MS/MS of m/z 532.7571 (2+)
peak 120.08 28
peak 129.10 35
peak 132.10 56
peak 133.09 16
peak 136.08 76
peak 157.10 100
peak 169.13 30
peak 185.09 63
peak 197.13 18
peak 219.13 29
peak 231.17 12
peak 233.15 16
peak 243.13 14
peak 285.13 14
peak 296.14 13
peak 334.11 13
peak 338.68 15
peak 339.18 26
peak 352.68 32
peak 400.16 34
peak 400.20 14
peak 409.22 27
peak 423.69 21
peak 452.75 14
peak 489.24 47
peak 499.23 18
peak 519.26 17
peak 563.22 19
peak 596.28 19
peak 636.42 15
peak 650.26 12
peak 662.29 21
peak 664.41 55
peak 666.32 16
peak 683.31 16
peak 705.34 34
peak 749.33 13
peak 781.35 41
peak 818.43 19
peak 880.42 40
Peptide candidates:
* SPVDFHYSL (0.99)
PTMs: none
Formula: C50H69N11O15
Precursor error: +2.1 ppm
Share of listed intensity explained: 63%
Observed mass: 1063.500 Da
Order taken from the database: none
Interpreted peaks: 120.08 -> F immonium | 132.10 -> y1 | 136.08 -> Y immonium | 157.10 -> a2 | 169.13 -> PV-CO internal | 185.09 -> b2 | 197.13 -> PV internal | 219.13 -> y2 | 285.13 -> FH internal | 400.16 -> DFH internal | 423.69 -> b7^2 | 489.24 -> y8^2 | 499.23 -> VDFH internal | 519.26 -> y4 | 563.22 -> DFHY internal | 596.28 -> PVDFH internal | 666.32 -> y5 | 683.31 -> b6 | 781.35 -> y6 | 880.42 -> y7

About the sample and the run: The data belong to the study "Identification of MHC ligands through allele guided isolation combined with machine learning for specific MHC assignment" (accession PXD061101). In terms of species, the sample is from Homo sapiens. The sample: strain: LP-1; material: cell line MHC class I immunopeptides; extract: sequential acetonitrile elution (mix). The spectra come from peptides that were not subjected to protease digestion. Instrument: Q Exactive, HCD.